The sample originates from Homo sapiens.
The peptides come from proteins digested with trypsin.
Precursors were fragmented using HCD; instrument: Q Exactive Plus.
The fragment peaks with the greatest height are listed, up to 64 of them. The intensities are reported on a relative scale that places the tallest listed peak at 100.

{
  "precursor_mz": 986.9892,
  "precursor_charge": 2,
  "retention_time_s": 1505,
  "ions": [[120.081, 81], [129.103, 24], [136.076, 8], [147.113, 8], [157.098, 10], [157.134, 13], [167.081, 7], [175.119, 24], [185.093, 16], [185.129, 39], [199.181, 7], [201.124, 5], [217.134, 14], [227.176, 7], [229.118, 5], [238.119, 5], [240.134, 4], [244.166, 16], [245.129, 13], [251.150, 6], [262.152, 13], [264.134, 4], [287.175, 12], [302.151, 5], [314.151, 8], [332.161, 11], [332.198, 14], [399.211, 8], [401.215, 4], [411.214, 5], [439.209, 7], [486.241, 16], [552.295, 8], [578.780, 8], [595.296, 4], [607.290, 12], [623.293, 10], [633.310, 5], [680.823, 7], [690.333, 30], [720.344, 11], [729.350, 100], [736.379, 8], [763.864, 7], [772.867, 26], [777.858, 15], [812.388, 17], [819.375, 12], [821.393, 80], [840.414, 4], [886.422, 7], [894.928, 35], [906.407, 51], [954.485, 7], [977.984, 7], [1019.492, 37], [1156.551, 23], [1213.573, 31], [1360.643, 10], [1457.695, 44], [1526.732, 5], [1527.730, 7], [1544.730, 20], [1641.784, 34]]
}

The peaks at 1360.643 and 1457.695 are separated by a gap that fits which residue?
The separation is 97.052, consistent with proline (P) at residue mass 97.053.

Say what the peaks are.
y13++	729.350
Imm-F	120.081
y15++	821.393
y8+	906.407
y13+	1457.695
b2+	185.129
y9+	1019.492
y16++	894.928
y15+	1641.784
y11+	1213.573
y6+	690.333
y14++	772.867
y1+	175.119
y10+	1156.551
y14+	1544.730
y15-H2O++	812.388
internal PS	185.093
y4+	486.241
internal FP-CO	217.134
b3+	332.198
y2+	262.152
internal FP	245.129
a2+	157.134
y11++	607.290
y7+	819.375
internal FPS	332.161
y13-H2O++	720.344
y12+	1360.643
internal PSPFGH	623.293
internal PS-CO	157.098
internal FPS-H2O	314.151
y3+	399.211
internal PFGHL	552.295
y10++	578.780
internal PFGH	439.209
b9+	954.485
y14-H2O++	763.864
y16-NH3++	886.422
y12++	680.823
parent-H2O++	977.984
internal PS-H2O	167.081
internal HL	251.150
internal PFG	302.151
y5+	633.310
internal LS	201.124

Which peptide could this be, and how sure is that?
LAFPSPFGHLSEGFSHSR [99%]

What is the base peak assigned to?
The ion at m/z 729.350 is y13++, corresponding to the last 13 residues (PFGHLSEGFSHSR), charge 2+.

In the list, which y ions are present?
y1, y2, y3, y4, y5, y6, y7, y8, y9, y10, y11, y12, y13, y14, y15 and y16.